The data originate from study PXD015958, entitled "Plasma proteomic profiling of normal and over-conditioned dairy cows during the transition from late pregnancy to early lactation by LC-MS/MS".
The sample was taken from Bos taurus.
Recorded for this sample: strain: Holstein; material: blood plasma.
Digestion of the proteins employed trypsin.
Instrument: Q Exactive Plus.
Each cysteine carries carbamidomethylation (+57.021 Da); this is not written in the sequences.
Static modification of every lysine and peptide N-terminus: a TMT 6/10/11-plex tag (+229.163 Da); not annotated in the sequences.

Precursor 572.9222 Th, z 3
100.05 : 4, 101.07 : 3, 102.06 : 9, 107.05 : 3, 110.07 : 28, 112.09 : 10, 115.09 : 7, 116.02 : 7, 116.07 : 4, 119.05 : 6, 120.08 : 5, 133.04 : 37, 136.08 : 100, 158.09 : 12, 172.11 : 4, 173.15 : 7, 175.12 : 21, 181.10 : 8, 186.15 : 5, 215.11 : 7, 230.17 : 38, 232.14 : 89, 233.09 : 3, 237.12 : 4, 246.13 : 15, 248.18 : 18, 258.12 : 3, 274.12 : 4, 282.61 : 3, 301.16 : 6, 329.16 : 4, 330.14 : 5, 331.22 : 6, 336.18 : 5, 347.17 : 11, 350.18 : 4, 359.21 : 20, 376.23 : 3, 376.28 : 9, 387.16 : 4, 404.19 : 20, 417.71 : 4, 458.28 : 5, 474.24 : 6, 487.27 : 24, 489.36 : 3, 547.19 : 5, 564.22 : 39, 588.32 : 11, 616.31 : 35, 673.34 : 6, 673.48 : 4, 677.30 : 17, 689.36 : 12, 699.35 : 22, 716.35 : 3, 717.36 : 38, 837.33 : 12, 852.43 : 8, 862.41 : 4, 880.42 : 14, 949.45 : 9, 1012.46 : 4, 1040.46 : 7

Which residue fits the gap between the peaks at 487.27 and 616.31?
Delta = 129.04; match: glutamate (E) (residue mass 129.04).

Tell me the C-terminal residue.
That is arginine (R).

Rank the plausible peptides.
EQETYCICGN(deam)GR, 0.99

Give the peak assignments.
immonium Y (136.08), y2 (232.14), y5 (564.22), b4 (717.36), whole tag (230.17), immonium C(cam) (133.04), b3 (616.31), b2 (487.27), b4-18 (699.35), y1 (175.12), b1 (359.21), y4 (404.19), y6 (677.30), internal-CI-28 (246.13), b5 (880.42), a4 (689.36), y1-17 (158.09), y7 (837.33), a3 (588.32), y3 (347.17), immonium R-17 (112.09), immonium E (102.06), a5 (852.43), y2-17 (215.11), b6 (1040.46), a1 (331.22), y3-17 (330.14), y5-17 (547.19), internal-CI (274.12), a6 (1012.46), y3-18 (329.16), b5-18 (862.41), y4-17 (387.16), y5^2 (282.61), immonium Q (101.07)

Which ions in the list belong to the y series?
y1, y2, y3, y4, y5, y6 and y7.

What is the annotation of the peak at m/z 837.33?
What appears at m/z 837.33 is y7, namely the last 7 residues (CICGNGR), charge 1+.